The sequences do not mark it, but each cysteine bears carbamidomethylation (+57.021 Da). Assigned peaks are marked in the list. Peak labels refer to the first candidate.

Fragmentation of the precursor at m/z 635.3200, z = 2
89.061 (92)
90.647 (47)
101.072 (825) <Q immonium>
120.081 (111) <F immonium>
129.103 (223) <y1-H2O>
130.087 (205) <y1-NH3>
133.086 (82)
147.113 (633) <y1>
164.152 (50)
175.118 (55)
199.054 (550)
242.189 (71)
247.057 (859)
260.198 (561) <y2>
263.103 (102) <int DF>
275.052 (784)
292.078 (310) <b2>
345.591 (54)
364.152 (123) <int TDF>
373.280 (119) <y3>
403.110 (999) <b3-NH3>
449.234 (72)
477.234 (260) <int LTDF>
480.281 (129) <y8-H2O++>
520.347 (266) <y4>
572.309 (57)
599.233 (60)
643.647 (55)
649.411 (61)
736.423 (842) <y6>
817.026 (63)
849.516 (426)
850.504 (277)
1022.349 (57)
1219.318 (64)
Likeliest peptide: CMQLTDFILK selected as M+1 (prob. 85%)
Modified residues: only the fixed ones
Chemical formula: C56H93N13O16S2
Explained intensity: 60%
Bond coverage: 6 of 9
Protein's organism: Homo sapiens
Neutral mass: 1268.625 Da (M+1 peak)

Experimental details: Sample organism: Homo sapiens. Recorded for this sample: material: erythroid cells differentiated from umbilical cord blood; fraction: SCX fraction 4; method: label-free, Q Exactive. The proteins had been digested by trypsin. The spectra were recorded with HCD fragmentation.